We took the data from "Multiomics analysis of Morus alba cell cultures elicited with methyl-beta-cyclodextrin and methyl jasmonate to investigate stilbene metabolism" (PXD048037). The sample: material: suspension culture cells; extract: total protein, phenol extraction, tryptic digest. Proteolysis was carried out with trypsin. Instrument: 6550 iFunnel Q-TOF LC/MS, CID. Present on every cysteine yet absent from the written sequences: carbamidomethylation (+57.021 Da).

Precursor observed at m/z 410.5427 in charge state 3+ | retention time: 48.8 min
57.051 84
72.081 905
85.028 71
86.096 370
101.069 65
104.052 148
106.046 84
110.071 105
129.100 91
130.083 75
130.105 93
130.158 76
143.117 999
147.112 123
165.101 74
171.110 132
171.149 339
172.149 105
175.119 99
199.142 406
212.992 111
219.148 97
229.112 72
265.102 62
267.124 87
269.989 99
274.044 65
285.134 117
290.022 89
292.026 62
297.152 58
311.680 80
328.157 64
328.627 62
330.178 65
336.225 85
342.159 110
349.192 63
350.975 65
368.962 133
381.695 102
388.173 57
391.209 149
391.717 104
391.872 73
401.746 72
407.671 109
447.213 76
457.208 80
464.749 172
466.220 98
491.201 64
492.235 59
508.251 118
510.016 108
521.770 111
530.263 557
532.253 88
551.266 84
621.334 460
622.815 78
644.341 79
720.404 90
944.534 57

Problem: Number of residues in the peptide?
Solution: Number of residues: 11.

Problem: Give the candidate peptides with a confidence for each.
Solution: GLMFHGFHGVK
Estimated probability: 90%

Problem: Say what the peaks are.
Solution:
143.12  a2
72.08  immonium V
530.26  y9^2
86.10  immonium L/I
464.75  y8^2
391.21  y7^2
104.05  immonium M
171.11  b2
147.11  y1
285.13  internal-FH
110.07  immonium H
129.10  y1-H2O
644.34  y6

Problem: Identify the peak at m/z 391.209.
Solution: m/z 391.209 is assigned as y7^2, that is, the last 7 residues (HGFHGVK), charge 2+.

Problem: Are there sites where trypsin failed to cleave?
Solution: Count: 0.

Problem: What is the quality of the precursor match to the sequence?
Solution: By calculation the m/z is 410.5465, which means an error of -9.1 ppm.